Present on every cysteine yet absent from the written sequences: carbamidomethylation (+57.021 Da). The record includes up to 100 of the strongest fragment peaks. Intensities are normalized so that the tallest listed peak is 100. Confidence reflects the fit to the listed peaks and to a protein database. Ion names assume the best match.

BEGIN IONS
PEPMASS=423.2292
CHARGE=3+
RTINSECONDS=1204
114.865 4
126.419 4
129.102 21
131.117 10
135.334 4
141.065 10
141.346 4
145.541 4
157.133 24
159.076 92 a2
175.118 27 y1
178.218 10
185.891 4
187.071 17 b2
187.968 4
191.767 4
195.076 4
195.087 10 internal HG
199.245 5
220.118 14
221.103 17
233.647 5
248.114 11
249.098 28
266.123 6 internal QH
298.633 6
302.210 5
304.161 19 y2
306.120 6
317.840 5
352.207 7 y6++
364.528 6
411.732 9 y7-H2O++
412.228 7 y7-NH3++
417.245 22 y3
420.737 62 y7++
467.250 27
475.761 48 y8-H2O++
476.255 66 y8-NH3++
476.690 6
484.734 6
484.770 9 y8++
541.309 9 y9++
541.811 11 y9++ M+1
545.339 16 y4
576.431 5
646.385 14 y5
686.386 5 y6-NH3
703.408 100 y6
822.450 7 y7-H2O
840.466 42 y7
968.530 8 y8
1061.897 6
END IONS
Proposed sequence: DAIQHGTKIER (99%)
Molecular formula: C53H90N18O18; Calculated mass: 1266.6680 Da; Error: -1.8 ppm; Intensity explained: 69%; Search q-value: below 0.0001; Protein match: Glutamine synthetase, catalytic region (Fjoh_2345, A5FHE2); Stretches of unproven order: D1-A2

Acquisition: Sample source (organism): Flavobacterium johnsoniae UW101. Digested with trypsin. The instrument used was Orbitrap Fusion Lumos.